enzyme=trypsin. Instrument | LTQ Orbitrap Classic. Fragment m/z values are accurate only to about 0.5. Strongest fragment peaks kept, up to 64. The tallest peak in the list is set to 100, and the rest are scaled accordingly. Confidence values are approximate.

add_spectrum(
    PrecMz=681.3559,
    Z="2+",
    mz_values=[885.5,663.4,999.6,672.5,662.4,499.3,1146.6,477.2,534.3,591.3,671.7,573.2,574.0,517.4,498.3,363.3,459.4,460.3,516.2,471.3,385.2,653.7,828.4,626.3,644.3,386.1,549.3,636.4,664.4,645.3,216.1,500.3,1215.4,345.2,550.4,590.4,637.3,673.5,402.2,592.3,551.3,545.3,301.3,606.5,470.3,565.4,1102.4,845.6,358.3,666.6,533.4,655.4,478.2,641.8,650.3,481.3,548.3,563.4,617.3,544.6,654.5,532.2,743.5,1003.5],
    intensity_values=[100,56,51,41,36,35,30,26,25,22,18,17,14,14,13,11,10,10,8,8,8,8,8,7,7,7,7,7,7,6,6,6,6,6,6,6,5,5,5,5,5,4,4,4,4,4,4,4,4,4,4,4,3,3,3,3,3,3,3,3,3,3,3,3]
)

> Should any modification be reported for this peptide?
Nope.

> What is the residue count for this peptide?
It has 13 residues.

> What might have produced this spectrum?
NTFNPDGVGTVIK - high

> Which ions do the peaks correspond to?
- b2, 216.1
- b3-H2O, 345.2
- b3, 363.3
- b4, 477.2
- b4+i, 478.2
- y5, 517.4
- y7-H2O, 655.4
- precursor-H2O²⁺, 672.5
- b8-NH3, 828.4
- y9, 885.5
- y10, 999.6
- b10, 1003.5
- b11, 1102.4
- y11, 1146.6